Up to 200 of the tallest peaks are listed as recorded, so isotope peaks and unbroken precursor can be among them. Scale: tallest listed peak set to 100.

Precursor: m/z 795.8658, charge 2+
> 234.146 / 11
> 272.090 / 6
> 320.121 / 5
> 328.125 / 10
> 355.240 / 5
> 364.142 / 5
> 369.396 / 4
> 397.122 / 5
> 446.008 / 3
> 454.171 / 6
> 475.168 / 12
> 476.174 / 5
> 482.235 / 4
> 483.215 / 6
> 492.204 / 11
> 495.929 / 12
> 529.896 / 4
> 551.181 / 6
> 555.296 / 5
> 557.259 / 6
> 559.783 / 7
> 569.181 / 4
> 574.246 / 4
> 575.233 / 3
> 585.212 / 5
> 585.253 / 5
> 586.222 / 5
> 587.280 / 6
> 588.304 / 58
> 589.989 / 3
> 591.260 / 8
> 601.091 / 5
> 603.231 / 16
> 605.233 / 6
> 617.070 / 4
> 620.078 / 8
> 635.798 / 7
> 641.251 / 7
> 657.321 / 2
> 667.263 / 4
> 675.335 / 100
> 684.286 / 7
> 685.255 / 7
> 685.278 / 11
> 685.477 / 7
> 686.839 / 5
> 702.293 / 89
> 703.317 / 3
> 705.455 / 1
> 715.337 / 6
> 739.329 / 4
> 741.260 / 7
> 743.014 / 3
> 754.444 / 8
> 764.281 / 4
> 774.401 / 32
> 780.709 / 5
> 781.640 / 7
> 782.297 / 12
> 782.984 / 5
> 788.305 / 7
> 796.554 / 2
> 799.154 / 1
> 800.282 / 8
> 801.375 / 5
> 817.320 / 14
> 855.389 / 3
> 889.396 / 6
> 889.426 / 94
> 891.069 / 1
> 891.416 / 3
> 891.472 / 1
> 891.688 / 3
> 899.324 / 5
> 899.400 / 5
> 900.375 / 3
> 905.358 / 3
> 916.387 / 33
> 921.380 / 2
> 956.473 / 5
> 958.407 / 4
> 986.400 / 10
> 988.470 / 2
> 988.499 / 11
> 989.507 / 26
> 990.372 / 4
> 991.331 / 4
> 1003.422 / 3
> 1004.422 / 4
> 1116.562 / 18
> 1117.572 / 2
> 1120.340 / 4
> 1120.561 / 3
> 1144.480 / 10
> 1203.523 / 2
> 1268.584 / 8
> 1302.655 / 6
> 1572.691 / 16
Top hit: DSSGQQVDVSPTSQR (fairly high)
Formula: C62H103N21O28
Mass error: -7.0 ppm
Share of listed intensity explained: 54%
Backbone bonds with an ion: 6 of 14
Observed mass: 1589.717 Da
Matched peaks: 588.304 [y5] | 675.335 [y6] | 774.401 [y7] | 889.426 [y8] | 988.499 [y9] | 1116.562 [y10] | 475.168 [b5] | 603.231 [b6] | 702.293 [b7] | 817.320 [b8] | 916.387 [b9] | 1003.422 [b10] | 657.321 [y6-H2O] | 684.286 [b7-H2O] | 685.278 [b7-NH3] | 986.400 [b10-NH3] | 575.233 [a6] | 476.174 [b5 13C] | 1117.572 [y10 13C]

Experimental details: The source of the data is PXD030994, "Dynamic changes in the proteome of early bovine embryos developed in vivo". This sample is of Bos taurus origin. Cleavage enzyme: trypsin. Instrument of acquisition: timsTOF Pro.